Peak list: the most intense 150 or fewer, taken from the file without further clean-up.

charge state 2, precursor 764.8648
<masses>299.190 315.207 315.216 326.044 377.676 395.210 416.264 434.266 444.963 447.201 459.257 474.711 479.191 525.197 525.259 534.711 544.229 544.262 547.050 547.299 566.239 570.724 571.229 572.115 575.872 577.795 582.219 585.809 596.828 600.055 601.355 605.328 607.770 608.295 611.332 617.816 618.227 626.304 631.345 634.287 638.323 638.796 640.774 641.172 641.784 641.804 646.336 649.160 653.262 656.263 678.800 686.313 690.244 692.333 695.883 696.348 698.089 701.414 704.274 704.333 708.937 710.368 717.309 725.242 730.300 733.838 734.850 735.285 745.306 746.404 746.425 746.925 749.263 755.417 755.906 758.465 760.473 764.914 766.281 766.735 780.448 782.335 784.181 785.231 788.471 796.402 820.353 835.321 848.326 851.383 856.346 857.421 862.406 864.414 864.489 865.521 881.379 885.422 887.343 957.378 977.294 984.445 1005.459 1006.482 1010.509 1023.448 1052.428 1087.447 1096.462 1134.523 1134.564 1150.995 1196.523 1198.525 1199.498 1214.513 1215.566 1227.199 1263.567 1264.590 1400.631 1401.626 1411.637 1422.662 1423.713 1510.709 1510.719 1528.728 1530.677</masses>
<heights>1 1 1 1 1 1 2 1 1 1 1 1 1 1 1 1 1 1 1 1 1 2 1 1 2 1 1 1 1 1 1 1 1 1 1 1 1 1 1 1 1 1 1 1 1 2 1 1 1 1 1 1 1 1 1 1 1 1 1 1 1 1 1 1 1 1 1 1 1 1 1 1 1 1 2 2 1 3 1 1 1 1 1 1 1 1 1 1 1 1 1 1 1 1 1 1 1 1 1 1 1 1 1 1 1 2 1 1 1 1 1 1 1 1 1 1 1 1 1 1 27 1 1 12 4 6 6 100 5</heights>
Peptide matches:
* KHEEEETTETPAK 0.90
PTMs: none; Chemical formula: C63H101N17O27; Monoisotopic mass: 1527.7053 Da; Mass error: +6.4 ppm; Intensity explained: 14%; Bond coverage: 8 of 12; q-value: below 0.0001; Observed mass: 1527.715 Da
Labelled peaks: y3+ 315.207 | y6+ 646.336 | y9+ 1005.459 | y10+ 1134.523 | y11+ 1263.567 | y12+ 1400.631 | b3+ 395.210 | b6+ 782.335 | b8+ 984.445 | b10+ 1214.513 | b10++ 607.770 | b9-NH3+ 1096.462 | b10-H2O+ 1196.523 | y12+ M+1 1401.626

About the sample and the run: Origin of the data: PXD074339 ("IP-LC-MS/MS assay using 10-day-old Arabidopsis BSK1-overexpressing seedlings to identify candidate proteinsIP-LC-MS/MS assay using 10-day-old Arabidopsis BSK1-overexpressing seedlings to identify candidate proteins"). The sample was sourced from Arabidopsis thaliana. Sample conditions: material: seedlings; time: 10 days; extract: anti-GFP immunoprecipitation. Enzymatic digestion was performed using trypsin. MS/MS on timsTOF Pro, fragmentation by CID.